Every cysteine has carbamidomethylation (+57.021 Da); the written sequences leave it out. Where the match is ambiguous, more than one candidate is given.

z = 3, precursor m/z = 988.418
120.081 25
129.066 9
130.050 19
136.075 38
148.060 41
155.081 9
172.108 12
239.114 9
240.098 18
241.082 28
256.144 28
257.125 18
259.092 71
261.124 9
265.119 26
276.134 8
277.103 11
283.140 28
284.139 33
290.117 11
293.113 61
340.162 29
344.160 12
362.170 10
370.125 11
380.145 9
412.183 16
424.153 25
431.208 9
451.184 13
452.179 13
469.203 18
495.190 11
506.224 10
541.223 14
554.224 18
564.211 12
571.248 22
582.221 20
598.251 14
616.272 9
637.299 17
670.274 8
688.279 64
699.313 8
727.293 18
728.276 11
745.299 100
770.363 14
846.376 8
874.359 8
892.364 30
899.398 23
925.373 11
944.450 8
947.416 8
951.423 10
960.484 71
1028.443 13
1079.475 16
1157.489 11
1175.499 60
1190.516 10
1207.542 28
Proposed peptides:
* YEMASPYTFQGEQQQPWFGPGQEEE | 0.90
Mods: none
Molecular formula: C133H179N31O45S
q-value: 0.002
Termini: one end was not made by the enzyme
Order not fixed by the main ion series: Y1-E2, P6-Q15, P16-W17, P20-E23
Fragment annotation:
148.060  y1
277.103  y2
688.279  y6
745.299  y7
892.364  y8
1175.499  y10
293.113  b2
424.153  b3
495.190  b4
582.221  b5
130.050  y1-H2O
259.092  y2-H2O
727.293  y7-H2O
728.276  y7-NH3
874.359  y8-H2O
1157.489  y10-H2O
564.211  b5-H2O
925.373  b8-H2O
265.119  a2
554.224  a5
155.081  internal GP
256.144  internal PW-CO
257.125  internal QQ
261.124  internal PY
276.134  internal FQ
283.140  internal PGQ
284.139  internal PW
290.117  internal MAS
340.162  internal GPGQ
344.160  internal PYT-H2O
362.170  internal PYT
412.183  internal YTF
431.208  internal PWF
541.223  internal PGQEE
637.299  internal PYTFQ
120.081  F immonium
136.075  Y immonium

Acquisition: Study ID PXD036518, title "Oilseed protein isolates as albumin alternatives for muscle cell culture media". Alkaline extraction (pH 12.5), acid precipitation (pH 4.5), resolubilization at pH 7.2, 3 kDa ultrafiltration; DTT/IAA, S-trap trypsin digestion; nanoLC C18 100-min gradient, Orbitrap Exploris 480 DDA. Experimental condition: organism: Brassica napus; material: rapeseed protein isolate; extract: alkaline extraction, acid precipitation, soluble at pH 7.2, ultrafiltration 3 kDa. The protein sample was treated with trypsin for digestion. Measured on Orbitrap Exploris 480 (HCD).